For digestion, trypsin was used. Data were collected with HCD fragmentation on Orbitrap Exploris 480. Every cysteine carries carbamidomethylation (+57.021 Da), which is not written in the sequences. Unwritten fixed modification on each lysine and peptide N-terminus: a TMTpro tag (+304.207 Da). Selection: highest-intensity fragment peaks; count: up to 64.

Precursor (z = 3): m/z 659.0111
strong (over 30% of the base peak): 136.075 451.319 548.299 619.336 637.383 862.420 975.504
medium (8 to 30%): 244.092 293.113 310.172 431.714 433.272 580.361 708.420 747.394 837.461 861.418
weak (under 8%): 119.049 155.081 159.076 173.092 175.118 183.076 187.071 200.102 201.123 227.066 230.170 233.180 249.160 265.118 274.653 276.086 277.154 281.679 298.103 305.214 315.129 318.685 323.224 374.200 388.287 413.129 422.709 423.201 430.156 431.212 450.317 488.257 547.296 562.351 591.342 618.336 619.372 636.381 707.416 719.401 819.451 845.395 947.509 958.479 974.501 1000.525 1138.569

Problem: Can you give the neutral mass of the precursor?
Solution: Neutral mass: 1974.011 Da; formula: (m/z − 1.00728) × 3.

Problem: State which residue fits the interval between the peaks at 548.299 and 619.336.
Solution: Taking the difference yields 71.037, in agreement with alanine (A), residue mass 71.037.

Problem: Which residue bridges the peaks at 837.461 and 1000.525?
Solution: The difference is 163.064, which corresponds to tyrosine (Y), residue mass 163.063.

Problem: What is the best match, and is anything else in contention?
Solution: QDAQDLYEAGEK
Estimated probability: 0.99

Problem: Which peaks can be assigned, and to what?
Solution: 451.32 -> y1; 580.36 -> y2; 637.38 -> y3; 708.42 -> y4; 837.46 -> y5; 1000.53 -> y6; 433.27 -> b1; 548.30 -> b2; 619.34 -> b3; 747.39 -> b4; 862.42 -> b5; 975.50 -> b6; 1138.57 -> b7; 562.35 -> y2-18; 281.68 -> y2-18^2+; 619.37 -> y3-18; 819.45 -> y5-18; 845.40 -> b5-17; 958.48 -> b6-17; 591.34 -> a3; 719.40 -> a4; 947.51 -> a6; 159.08 -> internal DA-28; 187.07 -> internal DA; 200.10 -> internal AQ; 244.09 -> internal QD; 249.16 -> internal LY-28; 265.12 -> internal YE-28; 277.15 -> internal LY; 293.11 -> internal YE; 315.13 -> internal DAQ; 430.16 -> internal DAQD; 136.08 -> imm(Y); 305.21 -> tag ion

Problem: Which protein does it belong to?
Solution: Annexin A4 (ANXA4, P09525), residues 173 to 184.

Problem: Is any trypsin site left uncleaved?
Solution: Missed sites: 0.